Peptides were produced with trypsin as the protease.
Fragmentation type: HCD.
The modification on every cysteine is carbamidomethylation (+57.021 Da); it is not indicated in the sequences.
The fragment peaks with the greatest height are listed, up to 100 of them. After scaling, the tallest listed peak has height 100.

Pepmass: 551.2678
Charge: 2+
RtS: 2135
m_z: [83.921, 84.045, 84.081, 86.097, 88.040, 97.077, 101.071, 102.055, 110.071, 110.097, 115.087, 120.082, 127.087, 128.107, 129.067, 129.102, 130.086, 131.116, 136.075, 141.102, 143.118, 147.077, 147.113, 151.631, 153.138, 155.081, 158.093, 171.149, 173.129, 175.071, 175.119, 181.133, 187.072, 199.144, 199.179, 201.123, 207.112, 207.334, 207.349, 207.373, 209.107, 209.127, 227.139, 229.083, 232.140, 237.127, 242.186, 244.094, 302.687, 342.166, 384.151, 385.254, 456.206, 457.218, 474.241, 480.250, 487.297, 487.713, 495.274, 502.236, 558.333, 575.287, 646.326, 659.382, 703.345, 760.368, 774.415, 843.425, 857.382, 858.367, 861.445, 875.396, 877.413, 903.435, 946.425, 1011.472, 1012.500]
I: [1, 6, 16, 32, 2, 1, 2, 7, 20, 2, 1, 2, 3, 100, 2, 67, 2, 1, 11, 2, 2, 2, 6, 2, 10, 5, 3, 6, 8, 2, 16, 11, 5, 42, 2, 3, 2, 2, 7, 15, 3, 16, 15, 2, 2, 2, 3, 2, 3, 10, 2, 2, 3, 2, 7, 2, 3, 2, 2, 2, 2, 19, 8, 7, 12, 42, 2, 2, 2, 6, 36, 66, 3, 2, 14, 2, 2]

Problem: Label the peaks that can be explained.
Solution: {"175.12": "y1 +R", "232.14": "y2 +G", "474.24": "y4 +NQ", "575.29": "y5 +T", "646.33": "y6 +A", "703.35": "y7 +G", "760.37": "y8 +G", "875.40": "y9 +D", "946.43": "y10 +A", "227.14": "b2 +[Acetyl]-LA", "342.17": "b3 +D", "456.21": "b5 +GG", "158.09": "y1-NH3", "457.22": "y4-NH3", "857.38": "y9-H2O", "858.37": "y9-NH3", "209.13": "b2-H2O", "128.11": "a1", "199.14": "a2", "129.07": "internal-GA", "187.07": "internal-AD", "244.09": "internal-ADG", "84.05": "imm Q-NH3", "86.10": "imm L/I", "88.04": "imm D", "101.07": "imm Q"}

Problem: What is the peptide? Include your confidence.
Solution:
1. [Acetyl]-LADGGATNQGR | 99%

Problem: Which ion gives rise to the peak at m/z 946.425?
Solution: The peak at m/z 946.425 is y10: the last 10 residues (ADGGATNQGR), charge 1+.